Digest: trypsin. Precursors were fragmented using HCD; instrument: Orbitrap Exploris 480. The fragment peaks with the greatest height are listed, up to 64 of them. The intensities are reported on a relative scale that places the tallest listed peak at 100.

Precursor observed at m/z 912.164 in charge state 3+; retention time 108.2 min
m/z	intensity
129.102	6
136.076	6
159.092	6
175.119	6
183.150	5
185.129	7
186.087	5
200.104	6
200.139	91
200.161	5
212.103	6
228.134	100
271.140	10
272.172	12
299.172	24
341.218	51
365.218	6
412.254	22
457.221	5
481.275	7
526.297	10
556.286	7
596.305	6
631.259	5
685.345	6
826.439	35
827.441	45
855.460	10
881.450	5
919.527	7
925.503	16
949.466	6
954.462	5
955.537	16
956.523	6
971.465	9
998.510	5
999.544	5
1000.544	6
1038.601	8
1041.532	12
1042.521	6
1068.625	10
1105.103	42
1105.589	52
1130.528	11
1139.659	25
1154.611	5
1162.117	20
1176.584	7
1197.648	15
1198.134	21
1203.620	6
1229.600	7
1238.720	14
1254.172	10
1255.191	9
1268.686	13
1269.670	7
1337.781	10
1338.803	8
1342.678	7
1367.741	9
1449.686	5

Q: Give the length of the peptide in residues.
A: Residue count: 25.

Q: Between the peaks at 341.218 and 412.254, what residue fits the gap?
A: Spacing 71.036 -> alanine (A), residue mass 71.037.

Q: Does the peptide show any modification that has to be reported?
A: Yes. To be listed: carbamidomethylation on C8.

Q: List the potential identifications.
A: NIIANPNC(cam)STAQLVVALKPLHDFAK (confident)

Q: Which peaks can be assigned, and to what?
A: b(2) at 228.134 | a(2) at 200.139 | b(3) at 341.218 | y(7) at 827.441 | y(20)(2+) at 1105.103 | y(10) at 1139.659 | internal IAN at 299.172 | b(4) at 412.254 | y(21)(2+) at 1162.117 | y(8) at 955.537 | y(22)(2+) at 1197.648 | y(11) at 1238.720 | y(12) at 1337.781 | y(9) at 1068.625 | b(5) at 526.297 | y(23)(2+) at 1254.172 | p(2+) at 1367.741 | internal IA at 185.129 | y(17)(2+) at 919.527 | y(1)-H2O at 129.102 | internal NP at 212.103 | y(3) at 365.218 | internal AQ at 200.104 | y(18)(2+) at 999.544 | internal AN at 186.087